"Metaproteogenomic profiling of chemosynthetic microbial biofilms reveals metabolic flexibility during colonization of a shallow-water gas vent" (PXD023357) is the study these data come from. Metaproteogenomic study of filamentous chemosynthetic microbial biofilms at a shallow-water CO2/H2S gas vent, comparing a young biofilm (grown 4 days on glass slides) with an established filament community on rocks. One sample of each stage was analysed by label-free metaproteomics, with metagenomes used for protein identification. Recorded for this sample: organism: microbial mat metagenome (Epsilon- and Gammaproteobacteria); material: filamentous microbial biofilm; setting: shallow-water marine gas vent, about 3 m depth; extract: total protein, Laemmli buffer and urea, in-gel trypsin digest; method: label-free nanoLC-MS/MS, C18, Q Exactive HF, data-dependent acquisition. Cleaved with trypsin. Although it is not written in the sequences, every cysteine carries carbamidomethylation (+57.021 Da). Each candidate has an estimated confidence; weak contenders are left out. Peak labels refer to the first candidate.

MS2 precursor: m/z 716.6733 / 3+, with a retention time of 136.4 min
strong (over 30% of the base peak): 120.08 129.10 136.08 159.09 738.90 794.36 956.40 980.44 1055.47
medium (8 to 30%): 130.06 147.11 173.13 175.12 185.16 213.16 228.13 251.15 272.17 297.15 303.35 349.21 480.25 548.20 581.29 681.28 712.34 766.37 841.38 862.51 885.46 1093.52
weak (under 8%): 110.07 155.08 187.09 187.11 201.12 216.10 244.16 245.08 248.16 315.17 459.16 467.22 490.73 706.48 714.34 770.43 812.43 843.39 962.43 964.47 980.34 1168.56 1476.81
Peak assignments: 110.07: imm. H, 129.10: y1-H2O, 147.11: y1, 159.09: imm. W, 185.16: int. LV-CO, 213.16: int. LV, 245.08: int. EN[+0.9840], 248.16: y2, 251.15: b2, 349.21: y3, 480.25: y4, 490.73: b8^2, 581.29: y5, 681.28: b6, 712.34: y6, 766.37: a7, 794.36: b7, 841.38: y7, 956.40: y8, 962.43: b8-H2O, 980.44: b8, 1055.47: y9, 1093.52: b9, 1168.56: y10
Potential peptides:
#1 IHEEN[+0.9840]GIWLVDEMTMTTK, strong, 95%
Formula: C93H146N22O32S2
Theoretical neutral mass: 2146.9915 Da
Explained intensity: 62%
Bond coverage: 13 of 17
Measured neutral mass: 2146.998 Da
Order not fixed by the main ion series: I1-H2, E3-G6